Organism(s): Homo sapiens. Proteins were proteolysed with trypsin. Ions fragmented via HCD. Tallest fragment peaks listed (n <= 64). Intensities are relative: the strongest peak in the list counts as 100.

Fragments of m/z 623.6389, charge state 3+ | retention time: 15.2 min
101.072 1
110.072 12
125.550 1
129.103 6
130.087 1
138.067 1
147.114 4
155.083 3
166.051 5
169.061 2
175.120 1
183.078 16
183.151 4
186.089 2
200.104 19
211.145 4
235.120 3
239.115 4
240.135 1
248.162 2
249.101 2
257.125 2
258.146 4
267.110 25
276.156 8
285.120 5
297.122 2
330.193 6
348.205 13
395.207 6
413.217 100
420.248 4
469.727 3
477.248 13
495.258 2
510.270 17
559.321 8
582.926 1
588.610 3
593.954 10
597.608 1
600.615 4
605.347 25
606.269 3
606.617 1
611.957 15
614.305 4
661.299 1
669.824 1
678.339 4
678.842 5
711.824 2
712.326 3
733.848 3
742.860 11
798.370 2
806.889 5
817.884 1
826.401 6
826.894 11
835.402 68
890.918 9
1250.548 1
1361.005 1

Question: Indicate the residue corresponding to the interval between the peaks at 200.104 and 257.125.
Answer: Gap 57.021: glycine (G), residue mass 57.021.

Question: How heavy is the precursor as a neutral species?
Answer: 1867.895 Da, obtained as 3 × (m/z − 1.00728).

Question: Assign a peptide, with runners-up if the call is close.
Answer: AQGQEQEQERQHATTK
Estimated probability: 0.99
Alternatives: n/a

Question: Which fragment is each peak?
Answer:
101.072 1 immonium Q
110.072 12 immonium H
125.550 1 ?
129.103 6 y_1-H2O
130.087 1 y_1-NH3
138.067 1 ?
147.114 4 y_1
155.083 3 ?
166.051 5 ?
169.061 2 ?
175.120 1 ?
183.078 16 b_2-NH3
183.151 4 ?
186.089 2 ?
200.104 19 b_2
211.145 4 ?
235.120 3 ?
239.115 4 b_3-H2O
240.135 1 ?
248.162 2 y_2
249.101 2 ?
257.125 2 b_3
258.146 4 ?
267.110 25 ?
276.156 8 ?
285.120 5 ?
297.122 2 ?
330.193 6 ?
348.205 13 ?
395.207 6 ?
413.217 100 ?
420.248 4 y_4
469.727 3 ?
477.248 13 y_8-NH3++
495.258 2 ?
510.270 17 ?
559.321 8 ?
582.926 1 ?
588.610 3 ?
593.954 10 ?
597.608 1 ?
600.615 4 ?
605.347 25 ?
606.269 3 ?
606.617 1 ?
611.957 15 ?
614.305 4 y_10++
661.299 1 ?
669.824 1 y_11-NH3++
678.339 4 y_11++
678.842 5 y_11++ isotope
711.824 2 ?
712.326 3 ?
733.848 3 y_12-H2O++
742.860 11 y_12++
798.370 2 y_13-NH3++
806.889 5 y_13++
817.884 1 ?
826.401 6 y_14-H2O++
826.894 11 y_14-NH3++
835.402 68 y_14++
890.918 9 y_15-NH3++
1250.548 1 ?
1361.005 1 ?

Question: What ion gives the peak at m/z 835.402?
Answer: Ion: y_14++. m/z: 835.402. Corresponds to the last 14 residues (GQEQEQERQHATTK), charge 2+.

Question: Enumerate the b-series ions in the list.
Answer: b2 and b3.